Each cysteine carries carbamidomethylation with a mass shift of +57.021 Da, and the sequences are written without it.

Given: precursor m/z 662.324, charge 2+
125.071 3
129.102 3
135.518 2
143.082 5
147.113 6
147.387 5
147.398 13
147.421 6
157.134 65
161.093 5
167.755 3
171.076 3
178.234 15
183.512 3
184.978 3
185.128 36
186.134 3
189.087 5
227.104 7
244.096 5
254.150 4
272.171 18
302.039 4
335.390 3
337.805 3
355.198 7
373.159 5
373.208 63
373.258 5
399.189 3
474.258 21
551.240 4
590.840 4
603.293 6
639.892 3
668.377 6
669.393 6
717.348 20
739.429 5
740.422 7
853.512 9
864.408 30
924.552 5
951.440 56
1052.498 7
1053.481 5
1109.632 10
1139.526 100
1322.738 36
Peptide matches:
#1 ALSTSFNETPEK [0.99]
PTMs: none | Formula: C57H90N14O22 | Calculated monoisotopic mass: 1322.6354 Da | Intensity explained: 68% | Bond coverage: 9 of 11 | Neutral mass: 1322.633 Da
Fragment assignments: 147.113 y1, 474.258 y4, 603.293 y5, 717.348 y6, 864.408 y7, 1052.498 y9, 1139.526 y10, 185.128 b2, 373.208 b4, 951.440 b9, 129.102 y1-H2O, 254.150 b3-H2O, 355.198 b4-H2O, 157.134 a2, 161.093 int. ST-CO, 171.076 int. ST-H2O, 189.087 int. ST, 227.104 int. PE, 186.134 b2 isotope

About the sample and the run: The study covers Spodoptera frugiperda and Trichoplusia ni. Enzyme used for proteolysis: trypsin. These are deconvoluted peaks, so an ion of higher charge, the precursor included, can appear at its 1+ m/z.